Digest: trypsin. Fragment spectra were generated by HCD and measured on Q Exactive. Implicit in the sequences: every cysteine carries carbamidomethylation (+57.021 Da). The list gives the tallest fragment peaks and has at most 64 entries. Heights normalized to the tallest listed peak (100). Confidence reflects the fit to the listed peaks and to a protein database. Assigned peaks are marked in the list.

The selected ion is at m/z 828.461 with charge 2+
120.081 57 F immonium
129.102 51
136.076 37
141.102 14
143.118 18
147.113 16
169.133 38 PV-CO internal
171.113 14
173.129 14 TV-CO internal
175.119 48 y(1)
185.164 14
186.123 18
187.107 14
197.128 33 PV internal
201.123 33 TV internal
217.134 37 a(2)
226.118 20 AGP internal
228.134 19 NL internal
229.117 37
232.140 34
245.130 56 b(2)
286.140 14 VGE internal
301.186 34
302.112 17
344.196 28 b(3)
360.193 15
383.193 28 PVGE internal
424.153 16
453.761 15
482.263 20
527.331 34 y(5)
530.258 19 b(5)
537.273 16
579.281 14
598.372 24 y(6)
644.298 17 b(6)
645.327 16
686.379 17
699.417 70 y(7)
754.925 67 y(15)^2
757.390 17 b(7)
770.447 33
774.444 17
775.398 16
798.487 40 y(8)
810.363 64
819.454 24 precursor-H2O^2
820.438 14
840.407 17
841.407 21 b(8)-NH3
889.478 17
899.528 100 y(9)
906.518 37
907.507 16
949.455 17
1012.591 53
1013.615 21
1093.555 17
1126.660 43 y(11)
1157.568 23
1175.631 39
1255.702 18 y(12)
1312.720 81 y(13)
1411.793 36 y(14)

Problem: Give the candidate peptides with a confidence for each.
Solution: FPVGENLTVTAGPVVR
ID confidence: high, 99%

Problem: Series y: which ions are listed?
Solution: y1, y5, y6, y7, y8, y9, y11, y12, y13, y14 and y15.

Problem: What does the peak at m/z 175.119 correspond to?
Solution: At m/z 175.119 the ion is y(1), which denotes the last residue (R), charge 1+.

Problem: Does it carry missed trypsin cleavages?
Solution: Missed cleavages: none.